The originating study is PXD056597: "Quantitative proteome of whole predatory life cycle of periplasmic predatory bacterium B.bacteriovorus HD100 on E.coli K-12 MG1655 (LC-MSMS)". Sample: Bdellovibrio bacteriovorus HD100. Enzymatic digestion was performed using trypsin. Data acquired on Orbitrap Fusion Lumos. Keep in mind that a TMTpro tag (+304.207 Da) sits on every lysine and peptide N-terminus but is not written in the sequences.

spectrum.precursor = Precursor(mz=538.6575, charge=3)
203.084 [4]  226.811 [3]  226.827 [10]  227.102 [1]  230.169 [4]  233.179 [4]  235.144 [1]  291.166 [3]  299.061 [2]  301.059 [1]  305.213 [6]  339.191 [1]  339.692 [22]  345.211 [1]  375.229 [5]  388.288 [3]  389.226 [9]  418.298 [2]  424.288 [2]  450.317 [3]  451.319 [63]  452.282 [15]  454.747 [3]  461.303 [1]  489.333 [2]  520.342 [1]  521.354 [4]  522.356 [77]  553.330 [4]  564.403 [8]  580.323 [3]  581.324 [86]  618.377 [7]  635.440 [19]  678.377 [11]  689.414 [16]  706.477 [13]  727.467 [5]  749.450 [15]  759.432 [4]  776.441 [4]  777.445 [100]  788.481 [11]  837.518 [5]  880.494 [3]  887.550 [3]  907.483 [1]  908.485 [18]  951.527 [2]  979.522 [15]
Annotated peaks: 451.319: y1 | 522.356: y2 | 635.440: y3 | 706.477: y4 | 837.518: y5 | 452.282: b1 | 581.324: b2 | 678.377: b3 | 777.445: b4 | 908.485: b5 | 979.522: b6 | 759.432: b4-H2O | 424.288: a1 | 553.330: a2 | 749.450: a4 | 880.494: a5 | 951.527: a6 | 203.084: int. MA | 227.102: int. EP | 305.213: intact tag
Best match: FEPVMALAK (99%)
Mods: only the fixed ones
Mass error: -0.1 ppm
Backbone bonds with an ion: 8 of 8
Source protein: Hydroxymethylglutaryl-CoA lyase (mvaB, Q6MHG9)
Organism: Bdellovibrio bacteriovorus
Measured neutral mass: 1612.951 Da
Residues whose order the peaks leave open: none